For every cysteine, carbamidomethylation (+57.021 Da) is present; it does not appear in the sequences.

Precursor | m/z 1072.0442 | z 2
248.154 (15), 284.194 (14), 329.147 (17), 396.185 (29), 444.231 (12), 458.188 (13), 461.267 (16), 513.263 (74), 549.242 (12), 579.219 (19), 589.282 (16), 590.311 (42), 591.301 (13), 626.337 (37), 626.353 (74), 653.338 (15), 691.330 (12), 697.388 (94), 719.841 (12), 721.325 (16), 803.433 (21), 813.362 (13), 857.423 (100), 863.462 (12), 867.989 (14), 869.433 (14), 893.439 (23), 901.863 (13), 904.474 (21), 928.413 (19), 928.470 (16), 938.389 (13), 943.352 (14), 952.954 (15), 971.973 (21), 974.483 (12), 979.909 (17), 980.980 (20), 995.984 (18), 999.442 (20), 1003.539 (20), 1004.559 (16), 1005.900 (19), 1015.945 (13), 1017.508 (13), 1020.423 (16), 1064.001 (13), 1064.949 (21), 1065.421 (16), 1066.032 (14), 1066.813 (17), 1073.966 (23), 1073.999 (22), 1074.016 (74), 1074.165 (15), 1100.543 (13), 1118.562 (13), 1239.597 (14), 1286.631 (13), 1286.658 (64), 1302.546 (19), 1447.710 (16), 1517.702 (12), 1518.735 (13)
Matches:
1) ALGGDVIACPADVTNVEQVSK (99%)
Calculated monoisotopic mass: 2142.0627 Da
Matched intensity: 44%
Cleavages seen: 10 of 20
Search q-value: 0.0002
Species: Candidatus Lokiarchaeum
Residues whose order the peaks leave open: A1-V6, P10-A11, N15-V16, Q18-K21
Fragment assignments: {"y4": 461.27, "y5": 590.31, "y7": 803.43, "y8": 904.47, "y9": 1003.54, "y10": 1118.56, "y12": 1286.66, "y14": 1517.70, "b6": 513.26, "b7": 626.35, "b8": 697.39, "b9": 857.42, "b13": 1239.60, "y10-H2O": 1100.54, "b5-H2O": 396.19, "internal VIA": 284.19, "internal GGDV": 329.15}

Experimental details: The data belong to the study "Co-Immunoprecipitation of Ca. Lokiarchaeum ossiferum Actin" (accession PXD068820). Source organism: Candidatus Lokiarchaeum ossiferum. Conditions of this sample: material: formaldehyde-crosslinked cell lysate; treatment: IgG beads (control); extract: immunoprecipitation, on-bead digest. Digestion of the proteins employed trypsin. Acquisition was done on timsTOF HT.